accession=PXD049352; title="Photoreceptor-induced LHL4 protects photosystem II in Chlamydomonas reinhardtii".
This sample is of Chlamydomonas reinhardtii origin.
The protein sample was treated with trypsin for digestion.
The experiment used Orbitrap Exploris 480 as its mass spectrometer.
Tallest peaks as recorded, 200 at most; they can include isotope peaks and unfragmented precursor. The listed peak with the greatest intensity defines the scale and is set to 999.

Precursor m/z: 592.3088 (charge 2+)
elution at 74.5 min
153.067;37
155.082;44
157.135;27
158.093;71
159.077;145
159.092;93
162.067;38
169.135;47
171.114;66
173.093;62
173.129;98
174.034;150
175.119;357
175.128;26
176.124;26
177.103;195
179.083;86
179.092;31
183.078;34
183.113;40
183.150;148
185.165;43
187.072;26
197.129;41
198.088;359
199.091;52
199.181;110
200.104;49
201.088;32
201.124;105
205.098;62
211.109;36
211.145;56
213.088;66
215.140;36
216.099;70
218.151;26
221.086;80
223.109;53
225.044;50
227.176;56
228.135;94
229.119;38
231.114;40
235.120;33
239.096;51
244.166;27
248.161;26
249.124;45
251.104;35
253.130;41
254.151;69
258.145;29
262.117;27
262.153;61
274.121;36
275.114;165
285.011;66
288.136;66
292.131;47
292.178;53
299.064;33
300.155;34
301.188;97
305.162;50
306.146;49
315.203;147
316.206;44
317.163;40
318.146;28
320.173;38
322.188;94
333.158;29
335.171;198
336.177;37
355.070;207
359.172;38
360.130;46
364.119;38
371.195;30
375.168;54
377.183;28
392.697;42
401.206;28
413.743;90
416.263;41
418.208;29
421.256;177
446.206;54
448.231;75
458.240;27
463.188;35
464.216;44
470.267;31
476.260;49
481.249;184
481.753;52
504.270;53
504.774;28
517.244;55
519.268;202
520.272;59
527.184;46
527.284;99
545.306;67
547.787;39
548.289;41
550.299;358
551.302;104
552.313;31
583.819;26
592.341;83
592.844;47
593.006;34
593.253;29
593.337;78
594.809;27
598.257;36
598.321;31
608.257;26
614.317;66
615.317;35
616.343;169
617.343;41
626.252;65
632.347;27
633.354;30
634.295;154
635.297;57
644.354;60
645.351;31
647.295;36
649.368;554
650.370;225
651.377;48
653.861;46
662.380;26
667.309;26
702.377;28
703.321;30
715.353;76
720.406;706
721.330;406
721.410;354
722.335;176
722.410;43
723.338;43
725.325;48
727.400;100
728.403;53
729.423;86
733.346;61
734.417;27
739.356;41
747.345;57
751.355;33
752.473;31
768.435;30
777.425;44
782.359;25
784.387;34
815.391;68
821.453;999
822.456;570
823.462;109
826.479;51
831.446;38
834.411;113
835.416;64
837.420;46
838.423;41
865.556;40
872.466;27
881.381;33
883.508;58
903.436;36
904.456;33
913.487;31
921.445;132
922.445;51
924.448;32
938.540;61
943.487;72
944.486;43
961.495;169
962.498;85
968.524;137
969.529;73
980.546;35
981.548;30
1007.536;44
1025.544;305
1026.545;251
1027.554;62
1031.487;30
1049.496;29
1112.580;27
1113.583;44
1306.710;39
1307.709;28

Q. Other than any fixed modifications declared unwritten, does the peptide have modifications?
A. No.

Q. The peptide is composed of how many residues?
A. 11 residues long.

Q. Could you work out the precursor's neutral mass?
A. Subtract 1.00728 from the m/z and multiply the result by 2: 1182.603 Da.

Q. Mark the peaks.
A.
y1	175.119
y2	322.188
y3	421.256
y4	550.299
y5	649.368
y6	720.406
y7	821.453
y8	968.524
y9	1025.544
y10	1112.580
b2	159.077
b3	216.099
b5	464.216
y1-NH3	158.093
y2-NH3	305.162
y5-NH3	632.347
y9-H2O	1007.536
y9-H2O++	504.270
y10-H2O++	547.787
b3-H2O	198.088
b5-H2O	446.206
b6-H2O	517.244
internal-TA-H2O	155.082
internal-AV	171.114
internal-TA	173.093
internal-GF-CO	177.103
internal-VE-CO	201.124
internal-GF	205.098
internal-VE-H2O	211.109
internal-VE	229.119
internal-FT-H2O	231.114
internal-FT	249.124
internal-SGF-H2O	274.121
internal-GFT-H2O	288.136
internal-SGF	292.131
internal-AVE	300.155
internal-GFT	306.146
internal-GFTA	377.183
internal-TAVE	401.206
y1 isotope	176.124
b3-H2O isotope	199.091
y9-H2O++ isotope	504.774
y10-H2O++ isotope	548.289
y4 isotope	551.302
y5 isotope	650.370
y5 2nd isotope	651.377
y6 isotope	721.410
y6 2nd isotope	722.410
y7 isotope	822.456
y7 2nd isotope	823.462
y8 isotope	969.529
y9 isotope	1026.545
y9 2nd isotope	1027.554

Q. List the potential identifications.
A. ASGFTAVEVFR (confidence 0.99)